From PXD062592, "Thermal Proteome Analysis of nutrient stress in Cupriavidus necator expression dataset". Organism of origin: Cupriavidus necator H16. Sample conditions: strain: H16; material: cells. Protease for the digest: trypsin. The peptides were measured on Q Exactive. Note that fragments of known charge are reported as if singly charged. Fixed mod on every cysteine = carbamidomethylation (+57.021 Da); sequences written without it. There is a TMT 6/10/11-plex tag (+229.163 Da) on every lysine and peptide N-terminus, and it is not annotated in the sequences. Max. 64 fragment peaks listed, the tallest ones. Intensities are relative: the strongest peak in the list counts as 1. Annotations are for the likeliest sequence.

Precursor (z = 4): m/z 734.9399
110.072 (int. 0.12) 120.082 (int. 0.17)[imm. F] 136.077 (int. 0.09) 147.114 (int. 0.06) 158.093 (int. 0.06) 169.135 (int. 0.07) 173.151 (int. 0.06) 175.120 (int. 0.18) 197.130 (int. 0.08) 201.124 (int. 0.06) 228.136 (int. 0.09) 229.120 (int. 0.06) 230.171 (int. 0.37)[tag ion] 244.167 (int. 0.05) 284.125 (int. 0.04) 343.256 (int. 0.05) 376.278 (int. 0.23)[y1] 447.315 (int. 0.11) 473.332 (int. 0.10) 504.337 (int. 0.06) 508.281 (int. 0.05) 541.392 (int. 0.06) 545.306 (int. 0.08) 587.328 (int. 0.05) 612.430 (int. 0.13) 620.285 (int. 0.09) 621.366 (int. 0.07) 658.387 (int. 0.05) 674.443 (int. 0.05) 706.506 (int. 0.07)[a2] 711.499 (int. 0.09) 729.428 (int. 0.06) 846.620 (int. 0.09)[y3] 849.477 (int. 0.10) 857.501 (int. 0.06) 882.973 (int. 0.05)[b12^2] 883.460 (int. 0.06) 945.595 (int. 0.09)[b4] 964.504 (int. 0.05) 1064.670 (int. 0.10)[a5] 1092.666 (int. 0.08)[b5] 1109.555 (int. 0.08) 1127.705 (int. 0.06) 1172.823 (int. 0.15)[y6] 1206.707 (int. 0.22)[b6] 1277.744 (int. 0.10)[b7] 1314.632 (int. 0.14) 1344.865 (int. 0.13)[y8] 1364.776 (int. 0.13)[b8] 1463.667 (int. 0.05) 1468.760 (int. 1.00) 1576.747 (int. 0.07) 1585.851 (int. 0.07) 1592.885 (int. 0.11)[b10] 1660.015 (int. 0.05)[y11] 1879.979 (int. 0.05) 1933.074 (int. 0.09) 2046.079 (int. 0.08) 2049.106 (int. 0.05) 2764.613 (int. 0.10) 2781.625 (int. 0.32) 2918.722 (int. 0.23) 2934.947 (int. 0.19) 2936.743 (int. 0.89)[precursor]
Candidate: KFPNFNASLDGDNLVLKK 99%
Precursor mass error: -0.1 ppm
Intensity explained: 38%
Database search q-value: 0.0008
Neutral mass: 2935.730 Da
Stretches of unproven order: K1-N4, L9-D10, G11-D12, N13-V15, L16-K17